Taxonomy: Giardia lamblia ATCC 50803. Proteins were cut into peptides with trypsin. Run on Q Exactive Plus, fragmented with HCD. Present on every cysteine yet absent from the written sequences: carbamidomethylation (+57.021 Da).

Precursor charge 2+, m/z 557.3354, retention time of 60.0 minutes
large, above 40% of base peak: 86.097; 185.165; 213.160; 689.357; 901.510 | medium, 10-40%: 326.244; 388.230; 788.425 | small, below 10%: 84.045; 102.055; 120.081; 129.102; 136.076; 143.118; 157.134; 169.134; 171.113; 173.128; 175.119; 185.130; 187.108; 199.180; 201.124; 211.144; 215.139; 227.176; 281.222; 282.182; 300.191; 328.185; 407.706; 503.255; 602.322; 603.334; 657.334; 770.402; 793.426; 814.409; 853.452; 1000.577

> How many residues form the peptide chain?
The peptide has 10 residues.

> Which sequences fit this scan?
IVLVSVDNVR
How sure: very strong, 99%
Other contenders: -

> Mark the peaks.
- imm(L/I), 86.097
- a2, 185.165
- b2, 213.160
- y6, 689.357
- y8, 901.510
- y7, 788.425
- b3, 326.244
- y3, 388.230
- y4, 503.255
- y5, 602.322
- y1, 175.119
- y9, 1000.577
- VS internal, 187.108
- LVS-18 internal, 282.182
- LVS internal, 300.191

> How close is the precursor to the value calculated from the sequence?
The m/z calculates to 557.3350, so the error is +0.8 ppm.

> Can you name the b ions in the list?
b2 and b3.

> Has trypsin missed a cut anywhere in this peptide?
It has none.

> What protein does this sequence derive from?
60S acidic ribosomal protein P0 (GL50803_0017054, A8BNT0, Giardia intestinalis), residues 30 to 39.